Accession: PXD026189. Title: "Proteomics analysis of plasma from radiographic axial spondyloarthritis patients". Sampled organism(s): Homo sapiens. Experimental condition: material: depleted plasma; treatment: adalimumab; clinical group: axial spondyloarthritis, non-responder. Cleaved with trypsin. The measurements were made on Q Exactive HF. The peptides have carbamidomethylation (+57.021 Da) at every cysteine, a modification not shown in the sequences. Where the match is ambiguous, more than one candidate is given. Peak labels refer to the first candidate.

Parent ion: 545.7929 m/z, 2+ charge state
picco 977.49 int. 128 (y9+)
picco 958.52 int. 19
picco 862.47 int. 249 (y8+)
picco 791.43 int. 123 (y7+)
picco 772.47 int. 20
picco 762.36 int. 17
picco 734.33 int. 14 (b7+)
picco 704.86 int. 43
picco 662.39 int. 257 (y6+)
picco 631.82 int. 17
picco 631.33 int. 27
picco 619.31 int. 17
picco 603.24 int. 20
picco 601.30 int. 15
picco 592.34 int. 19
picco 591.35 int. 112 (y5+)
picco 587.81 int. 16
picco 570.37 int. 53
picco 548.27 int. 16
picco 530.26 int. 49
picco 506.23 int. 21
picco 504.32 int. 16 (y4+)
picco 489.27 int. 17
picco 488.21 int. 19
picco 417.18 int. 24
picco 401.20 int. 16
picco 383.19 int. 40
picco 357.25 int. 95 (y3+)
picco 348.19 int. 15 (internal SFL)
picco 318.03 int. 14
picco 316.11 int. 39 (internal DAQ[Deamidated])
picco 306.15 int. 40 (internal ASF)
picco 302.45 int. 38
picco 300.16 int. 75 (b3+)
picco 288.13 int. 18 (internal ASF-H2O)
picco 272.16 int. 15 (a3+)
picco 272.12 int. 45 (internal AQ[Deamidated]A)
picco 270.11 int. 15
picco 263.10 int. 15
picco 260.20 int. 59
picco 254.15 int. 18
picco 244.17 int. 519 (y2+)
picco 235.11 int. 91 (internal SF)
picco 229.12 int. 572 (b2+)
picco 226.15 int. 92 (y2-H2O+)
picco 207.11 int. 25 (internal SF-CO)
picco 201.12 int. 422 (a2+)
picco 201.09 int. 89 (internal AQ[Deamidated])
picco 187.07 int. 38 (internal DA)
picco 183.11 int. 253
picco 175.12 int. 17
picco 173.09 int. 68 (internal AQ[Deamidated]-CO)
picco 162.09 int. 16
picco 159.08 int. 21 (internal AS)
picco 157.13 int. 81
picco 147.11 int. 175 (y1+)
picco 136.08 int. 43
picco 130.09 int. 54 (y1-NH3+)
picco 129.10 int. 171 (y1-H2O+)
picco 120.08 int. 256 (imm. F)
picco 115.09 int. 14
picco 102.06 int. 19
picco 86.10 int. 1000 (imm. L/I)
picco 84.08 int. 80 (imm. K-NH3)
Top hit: LDAQ[Deamidated]ASFLPK (prob. 99%)
Mods: deamidation on Q4
Chemical formula: C50H79N11O16
Monoisotopic mass: 1089.5706 Da
Backbone bonds with an ion: 9 of 9
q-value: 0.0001
Protein: Inter-alpha-trypsin inhibitor heavy chain H1 (ITIH1, P19827)
Residues: 205-214
Precursor neutral mass: 1089.571 Da